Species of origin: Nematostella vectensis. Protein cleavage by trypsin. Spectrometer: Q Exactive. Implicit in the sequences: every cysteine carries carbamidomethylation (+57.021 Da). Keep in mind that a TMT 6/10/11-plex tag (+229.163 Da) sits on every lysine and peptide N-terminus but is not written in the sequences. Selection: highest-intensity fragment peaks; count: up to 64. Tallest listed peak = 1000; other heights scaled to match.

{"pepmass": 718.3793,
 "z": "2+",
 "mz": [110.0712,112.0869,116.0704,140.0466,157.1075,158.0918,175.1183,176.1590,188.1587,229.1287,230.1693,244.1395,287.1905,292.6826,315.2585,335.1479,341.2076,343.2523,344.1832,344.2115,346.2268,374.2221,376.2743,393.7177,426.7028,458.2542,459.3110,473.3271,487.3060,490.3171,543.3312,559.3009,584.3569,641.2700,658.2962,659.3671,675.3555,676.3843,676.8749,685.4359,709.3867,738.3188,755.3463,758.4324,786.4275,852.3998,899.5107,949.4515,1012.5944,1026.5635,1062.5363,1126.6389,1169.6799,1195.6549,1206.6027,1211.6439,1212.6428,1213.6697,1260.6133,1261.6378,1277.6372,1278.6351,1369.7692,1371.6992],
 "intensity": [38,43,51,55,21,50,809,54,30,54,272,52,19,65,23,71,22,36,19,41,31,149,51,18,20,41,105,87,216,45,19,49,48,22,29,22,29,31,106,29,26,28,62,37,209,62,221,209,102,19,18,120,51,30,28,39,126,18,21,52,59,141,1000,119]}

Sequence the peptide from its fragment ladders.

The neutral mass of the precursor (m/z 718.3793, 2+) is 1434.744 Da.

The y ions, taken from the C-terminus, build up from water plus a proton (19.018):
y1 175.1183: +156.1005 = R
y2 335.1479: +160.0296 = C(+57.02)
y(n) 658.2962: +323.1483 = maybe H + W; order not shown
y(n) 755.3463: +97.0501 = P
y(n) 852.3998: +97.0535 = P
y(n) 949.4515: +97.0517 = P
y(n) 1062.5363: +113.0848 = L/I
From the last y ion up to MH+: 373.22 = maybe G + S, after taking off the terminal +229.16; order not shown

The b-ion series, read from the N-terminus, with a start of 1.007 (one proton):
b1 287.1905: +286.1832 = G with the terminal +229.16
b2 374.2221: +87.0316 = S
b3 487.3060: +113.0839 = L/I
b4 584.3569: +97.0509 = P
b(n) 1261.6378: +677.2809 = a gap that this step does not resolve
The last b ion falls 156.10 short of MH+ minus water, which corresponds to R

Reading, N- to C-terminus: GSLPPP[gap 323.1483]CR (unresolved stretches are given as masses). L is written for L/I.

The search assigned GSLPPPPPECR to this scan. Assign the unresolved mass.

Gap 323.1483 -> PPE (323.148)
The peptide's calculated mass is 1434.749 Da.

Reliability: 99%
Assignments:
| m/z | ion |
|---|---|
| 175.1183 | y1 |
| 335.1479 | y2 |
| 658.2962 | y5 |
| 755.3463 | y6 |
| 852.3998 | y7 |
| 426.7028 | y7²⁺ |
| 949.4515 | y8 |
| 1062.5363 | y9 |
| 287.1905 | b1 |
| 374.2221 | b2 |
| 487.3060 | b3 |
| 584.3569 | b4 |
| 1261.6378 | b10 |
| 157.1075 | y1-H2O |
| 158.0918 | y1-NH3 |
| 641.2700 | y5-NH3 |
| 738.3188 | y6-NH3 |
| 346.2268 | a2 |
| 459.3110 | a3 |
| 112.0869 | Imm-R-NH3 |
| 230.1693 | tag ion |